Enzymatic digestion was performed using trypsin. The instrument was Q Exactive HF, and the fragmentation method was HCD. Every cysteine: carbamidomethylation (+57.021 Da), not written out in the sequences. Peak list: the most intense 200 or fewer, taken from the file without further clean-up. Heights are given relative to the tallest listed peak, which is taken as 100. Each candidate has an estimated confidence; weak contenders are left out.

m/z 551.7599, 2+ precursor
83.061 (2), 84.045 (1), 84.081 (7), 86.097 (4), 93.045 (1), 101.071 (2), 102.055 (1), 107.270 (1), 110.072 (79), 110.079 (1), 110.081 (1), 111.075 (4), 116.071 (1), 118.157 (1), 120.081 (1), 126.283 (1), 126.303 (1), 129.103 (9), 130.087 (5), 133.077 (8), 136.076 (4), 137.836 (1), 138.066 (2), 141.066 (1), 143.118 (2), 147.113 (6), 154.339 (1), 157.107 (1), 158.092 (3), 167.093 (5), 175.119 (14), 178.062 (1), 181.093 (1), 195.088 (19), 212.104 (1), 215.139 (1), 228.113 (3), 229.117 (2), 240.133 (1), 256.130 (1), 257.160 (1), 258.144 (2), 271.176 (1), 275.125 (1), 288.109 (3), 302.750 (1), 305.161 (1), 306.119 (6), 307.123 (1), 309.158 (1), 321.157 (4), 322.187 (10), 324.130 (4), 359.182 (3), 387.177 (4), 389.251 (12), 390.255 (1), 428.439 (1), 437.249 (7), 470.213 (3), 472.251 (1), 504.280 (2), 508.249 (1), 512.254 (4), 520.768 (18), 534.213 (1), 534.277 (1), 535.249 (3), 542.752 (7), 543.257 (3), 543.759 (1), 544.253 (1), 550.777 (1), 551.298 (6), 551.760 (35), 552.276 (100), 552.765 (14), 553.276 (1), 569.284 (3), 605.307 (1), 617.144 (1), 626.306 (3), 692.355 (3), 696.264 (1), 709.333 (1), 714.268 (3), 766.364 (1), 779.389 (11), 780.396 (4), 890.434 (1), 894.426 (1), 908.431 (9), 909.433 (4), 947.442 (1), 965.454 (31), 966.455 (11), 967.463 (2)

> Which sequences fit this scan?
HGESSTDTLR [confident]

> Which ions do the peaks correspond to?
| m/z | ion |
|---|---|
| 84.045 | E-H2O immonium |
| 86.097 | L/I immonium |
| 102.055 | E immonium |
| 110.072 | H immonium |
| 111.075 | H immonium M+1 |
| 157.107 | y(1)-H2O |
| 158.092 | y(1)-NH3 |
| 167.093 | a(2) |
| 175.119 | y(1) |
| 195.088 | b(2) |
| 215.139 | TL internal |
| 271.176 | y(2)-NH3 |
| 306.119 | b(3)-H2O |
| 307.123 | b(3)-H2O M+1 |
| 324.130 | b(3) |
| 389.251 | y(3) |
| 390.255 | y(3) M+1 |
| 504.280 | y(4) |
| 542.752 | p-H2O 2+ |
| 543.257 | p-H2O 2+ M+1 |
| 543.759 | p-H2O 2+ M+2 |
| 551.760 | p 2+ |
| 692.355 | y(6) |
| 696.264 | b(7)-H2O |
| 714.268 | b(7) |
| 779.389 | y(7) |
| 780.396 | y(7) M+1 |
| 908.431 | y(8) |
| 909.433 | y(8) M+1 |
| 947.442 | y(9)-H2O |
| 965.454 | y(9) |
| 966.455 | y(9) M+1 |
| 967.463 | y(9) M+2 |